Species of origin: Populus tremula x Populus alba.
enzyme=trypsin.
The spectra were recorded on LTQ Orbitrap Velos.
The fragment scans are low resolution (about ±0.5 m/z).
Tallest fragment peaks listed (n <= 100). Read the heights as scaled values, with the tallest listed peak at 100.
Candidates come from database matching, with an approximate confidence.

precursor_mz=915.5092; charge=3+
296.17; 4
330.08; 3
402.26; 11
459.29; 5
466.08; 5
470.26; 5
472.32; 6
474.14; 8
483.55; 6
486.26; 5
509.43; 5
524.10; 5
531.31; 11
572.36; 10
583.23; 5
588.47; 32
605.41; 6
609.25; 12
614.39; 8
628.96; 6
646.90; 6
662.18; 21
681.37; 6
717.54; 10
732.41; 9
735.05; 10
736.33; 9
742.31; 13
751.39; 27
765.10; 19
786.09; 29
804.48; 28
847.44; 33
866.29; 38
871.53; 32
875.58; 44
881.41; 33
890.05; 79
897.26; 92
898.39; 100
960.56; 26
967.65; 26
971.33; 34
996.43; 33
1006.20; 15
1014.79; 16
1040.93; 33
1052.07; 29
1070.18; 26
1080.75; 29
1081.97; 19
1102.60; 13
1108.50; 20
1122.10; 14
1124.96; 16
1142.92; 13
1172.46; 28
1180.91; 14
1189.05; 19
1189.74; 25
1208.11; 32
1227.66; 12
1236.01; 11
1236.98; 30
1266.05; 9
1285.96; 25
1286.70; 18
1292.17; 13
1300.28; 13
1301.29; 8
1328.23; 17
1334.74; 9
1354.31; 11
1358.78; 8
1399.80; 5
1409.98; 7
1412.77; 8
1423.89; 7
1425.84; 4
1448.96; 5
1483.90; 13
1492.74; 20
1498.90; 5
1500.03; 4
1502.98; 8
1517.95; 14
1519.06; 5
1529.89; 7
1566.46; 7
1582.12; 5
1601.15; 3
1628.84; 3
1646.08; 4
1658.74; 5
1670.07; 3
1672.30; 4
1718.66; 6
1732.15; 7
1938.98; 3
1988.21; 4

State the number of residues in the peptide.
Its length is 28 residues.

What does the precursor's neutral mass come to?
The calculation (m/z − 1.00728) × 3 returns 2743.506 Da.

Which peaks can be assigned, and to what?
402.26 is y4, 531.31 is y5, 588.47 is y6, 614.39 is b13++, 717.54 is y7, 804.48 is y8, 866.29 is y17++, 875.58 is y9, 971.33 is b20++, 996.43 is y19++, 1014.79 is b11 or b21++, 1070.18 is b22-H2O++, 1124.96 is y22++, 1172.46 is b24++, 1189.05 is y24++, 1208.11 is b25++, 1285.96 is b27++, 1423.89 is b15, 1517.95 is y15, 1519.06 is y15 iso1, 1670.07 is b17

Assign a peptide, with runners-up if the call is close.
ALALGASGIFIGRPVVFSLASEGEAGVR
Assignment confidence: 0.99
Not ruled out: none found

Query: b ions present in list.
b13, b15, b17, b20, b24, b25 and b27.

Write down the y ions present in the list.
y4, y5, y6, y7, y8, y9, y15, y17, y19, y22 and y24.